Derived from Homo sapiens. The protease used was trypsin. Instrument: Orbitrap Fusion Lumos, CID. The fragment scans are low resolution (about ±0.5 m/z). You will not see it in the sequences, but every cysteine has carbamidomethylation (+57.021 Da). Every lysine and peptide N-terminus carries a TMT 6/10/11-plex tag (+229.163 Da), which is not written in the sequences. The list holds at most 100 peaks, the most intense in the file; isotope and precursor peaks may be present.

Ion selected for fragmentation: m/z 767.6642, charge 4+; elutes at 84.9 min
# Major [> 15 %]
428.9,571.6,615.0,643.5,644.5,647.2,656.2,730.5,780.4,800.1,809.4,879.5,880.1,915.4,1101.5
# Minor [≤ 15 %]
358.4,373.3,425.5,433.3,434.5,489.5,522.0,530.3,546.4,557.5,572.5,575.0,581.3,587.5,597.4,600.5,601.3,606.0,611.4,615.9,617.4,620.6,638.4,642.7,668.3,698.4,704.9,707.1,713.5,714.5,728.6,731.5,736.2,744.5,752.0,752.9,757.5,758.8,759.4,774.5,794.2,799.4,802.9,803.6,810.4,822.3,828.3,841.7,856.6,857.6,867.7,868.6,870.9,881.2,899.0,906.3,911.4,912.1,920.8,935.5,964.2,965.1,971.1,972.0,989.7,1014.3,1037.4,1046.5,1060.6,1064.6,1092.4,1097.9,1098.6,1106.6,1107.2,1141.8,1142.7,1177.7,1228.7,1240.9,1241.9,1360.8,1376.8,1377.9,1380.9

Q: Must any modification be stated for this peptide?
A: No, none.

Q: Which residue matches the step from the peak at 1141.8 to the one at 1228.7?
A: Subtraction gives 86.9, which matches the residue mass of serine (S) (87.0).

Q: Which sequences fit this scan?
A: KPGDGEVSPSTEDAPFQHSPLGK
How sure: 99%

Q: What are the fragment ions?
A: 428.9 b4^2; 433.3 y2; 522.0 b6^2; 546.4 y3; 571.6 b7^2; 587.5 b1; 615.0 b8^2; 620.6 y9^2; 643.5 y4; 644.5 y4 isotope; 656.2 y10^2; 730.5 y5; 731.5 y5 isotope; 780.4 b18^3; 809.4 b19^3; 822.3 b12^2; 856.6 b4; 857.6 b4 isotope; 867.7 y6; 868.6 y6 isotope; 879.5 b13^2 or b21^3; 915.4 b14^2; 920.8 y15^2; 964.2 y16^2; 1037.4 b16^2; 1101.5 b17^2; 1141.8 b7; 1228.7 b8

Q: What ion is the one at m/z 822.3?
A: The ion at m/z 822.3 is b12^2, corresponding to the first 12 residues (KPGDGEVSPSTE), charge 2+.